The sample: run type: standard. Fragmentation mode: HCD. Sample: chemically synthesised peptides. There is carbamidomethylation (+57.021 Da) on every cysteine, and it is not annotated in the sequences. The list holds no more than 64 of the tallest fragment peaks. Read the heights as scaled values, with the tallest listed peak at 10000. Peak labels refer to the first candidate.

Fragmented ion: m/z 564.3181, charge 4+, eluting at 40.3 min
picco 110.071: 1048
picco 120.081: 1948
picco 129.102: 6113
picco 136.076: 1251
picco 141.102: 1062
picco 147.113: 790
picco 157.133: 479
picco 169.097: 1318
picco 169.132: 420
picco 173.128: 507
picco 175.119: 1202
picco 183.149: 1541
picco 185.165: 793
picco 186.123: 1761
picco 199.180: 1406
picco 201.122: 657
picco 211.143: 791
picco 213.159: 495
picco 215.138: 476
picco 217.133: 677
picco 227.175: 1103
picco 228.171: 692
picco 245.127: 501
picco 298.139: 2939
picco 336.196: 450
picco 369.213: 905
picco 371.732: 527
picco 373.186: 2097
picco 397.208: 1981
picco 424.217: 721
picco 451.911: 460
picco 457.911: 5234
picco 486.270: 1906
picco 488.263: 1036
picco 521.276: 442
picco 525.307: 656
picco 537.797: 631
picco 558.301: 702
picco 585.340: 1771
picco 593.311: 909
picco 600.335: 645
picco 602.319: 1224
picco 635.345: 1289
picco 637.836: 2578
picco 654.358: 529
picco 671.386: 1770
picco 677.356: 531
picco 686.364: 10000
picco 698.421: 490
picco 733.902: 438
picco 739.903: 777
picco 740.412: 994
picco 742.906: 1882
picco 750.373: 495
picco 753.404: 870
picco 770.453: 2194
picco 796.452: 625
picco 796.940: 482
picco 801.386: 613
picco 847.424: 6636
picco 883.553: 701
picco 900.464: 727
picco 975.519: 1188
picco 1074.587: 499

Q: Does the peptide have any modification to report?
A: Negative.

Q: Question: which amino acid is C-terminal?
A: It is arginine (R).

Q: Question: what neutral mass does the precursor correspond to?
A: The expression (m/z − 1.00728) × 4 evaluates to 2253.243 Da.

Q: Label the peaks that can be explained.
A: y1 +R (175.12) | y6 (635.35) | y7 +D (750.37) | y8 +P (847.42) | y8 2+ (424.22) | y9 +K (975.52) | y9 2+ (488.26) | y10 +V (1074.59) | y10 2+ (537.80) | y11 2+ +E (602.32) | y12 2+ +A (637.84) | y13 2+ +P (686.36) | y13 3+ (457.91) | y14 2+ +L (742.91) | b2 +GK (186.12) | b5 +PFQ (558.30) | b6 +L (671.39) | b6 2+ (336.20) | b7 +V (770.45) | y11-H2O 2+ (593.31) | y13-H2O 2+ (677.36) | y14-H2O 2+ (733.90) | b2-NH3 (169.10) | b6-NH3 (654.36) | internal LP-CO (183.15) | internal LV-CO (185.17) | internal LP (211.14) | internal LV (213.16) | internal PF-CO (217.13) | internal VK (228.17) | internal PF (245.13) | internal PAE (298.14) | internal PFQ (373.19) | internal PAEV (397.21) | internal PFQL (486.27) | internal PFQLV (585.34) | internal PFQLVL (698.42) | imm F (120.08)

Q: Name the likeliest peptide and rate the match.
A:
- GKPFQLVLPAEVKPDSSSAKR - very strong, 99%

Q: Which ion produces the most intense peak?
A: What appears at m/z 686.364 is y13 2+, namely the last 13 residues (PAEVKPDSSSAKR), charge 2+.

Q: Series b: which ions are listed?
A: b2, b5, b6 and b7.

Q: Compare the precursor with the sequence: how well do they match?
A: The mass error is -2.1 ppm, as the calculated m/z is 564.3193.

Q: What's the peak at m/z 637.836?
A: The ion at m/z 637.836 is y12 2+, corresponding to the last 12 residues (AEVKPDSSSAKR), charge 2+.